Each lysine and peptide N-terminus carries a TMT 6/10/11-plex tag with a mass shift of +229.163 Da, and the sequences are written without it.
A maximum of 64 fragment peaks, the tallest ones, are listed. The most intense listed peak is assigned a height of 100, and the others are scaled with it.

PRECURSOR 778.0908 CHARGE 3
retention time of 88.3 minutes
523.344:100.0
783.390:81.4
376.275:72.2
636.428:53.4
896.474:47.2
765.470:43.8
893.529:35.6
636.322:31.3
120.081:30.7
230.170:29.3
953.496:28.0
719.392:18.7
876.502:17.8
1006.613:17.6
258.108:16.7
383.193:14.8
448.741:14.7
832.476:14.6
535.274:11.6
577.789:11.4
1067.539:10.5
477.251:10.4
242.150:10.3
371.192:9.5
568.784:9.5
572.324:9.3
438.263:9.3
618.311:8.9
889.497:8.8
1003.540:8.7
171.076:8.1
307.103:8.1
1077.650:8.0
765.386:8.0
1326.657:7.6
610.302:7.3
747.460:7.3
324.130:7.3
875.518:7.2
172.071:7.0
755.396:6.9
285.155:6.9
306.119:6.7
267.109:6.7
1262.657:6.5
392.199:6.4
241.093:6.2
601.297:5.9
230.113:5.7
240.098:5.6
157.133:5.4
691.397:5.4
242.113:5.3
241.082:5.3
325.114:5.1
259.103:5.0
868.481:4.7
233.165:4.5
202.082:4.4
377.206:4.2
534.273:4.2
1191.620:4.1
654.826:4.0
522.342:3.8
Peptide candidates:
#1 M[Oxidation]SATFIGNSTAIQELFK 55%
#2 M[Oxidation]ASTFIGNSTAIQELFK 25%
#3 MSSTFIGNSTAIQELFK 5%
Observed mass: 2331.251 Da
Peaks accounted for for the leading candidate: {"F immonium": 120.08, "internal-GN": 172.07, "internal-NS": 202.08, "internal-QE-CO": 230.11, "intact tag": 230.17, "internal-QE-H2O": 240.10, "internal-GNS-H2O": 241.09, "internal-IQ": 242.15, "internal-QE": 258.11, "internal-GNS": 259.10, "internal-IGN": 285.16, "internal-IQE": 371.19, "y1": 376.28, "b1": 377.21, "y5-H2O(2+)": 438.26, "y2": 523.34, "b3": 535.27, "b4-CH4SO": 572.32, "b4-H2O": 618.31, "b4": 636.32, "y3": 636.43, "b5-CH4SO": 719.39, "y4-H2O": 747.46, "a5": 755.40, "b5-H2O": 765.39, "y4": 765.47, "b5": 783.39, "b6-CH4SO": 832.48, "a6": 868.48, "y5-H2O": 875.52, "y5-NH3": 876.50, "b7-CH4SO": 889.50, "y5": 893.53, "b6": 896.47, "b7": 953.50, "b8-CH4SO": 1003.54, "y6": 1006.61, "b8": 1067.54, "y7": 1077.65, "b10-CH4SO": 1191.62, "b11-CH4SO": 1262.66, "b11": 1326.66}

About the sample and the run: Biological source: Equus caballus. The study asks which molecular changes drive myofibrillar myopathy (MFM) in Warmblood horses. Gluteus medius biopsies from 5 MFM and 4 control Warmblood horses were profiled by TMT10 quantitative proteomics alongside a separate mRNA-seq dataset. Conditions of this sample: strain: Warmblood; material: gluteus medius muscle; mixed groups: myofibrillar myopathy and control horses in one TMT10 set; extract: RIPA buffer protein extract, tryptic peptides. Peptides were produced with trypsin as the protease. The mass spectrometer was Q Exactive HF.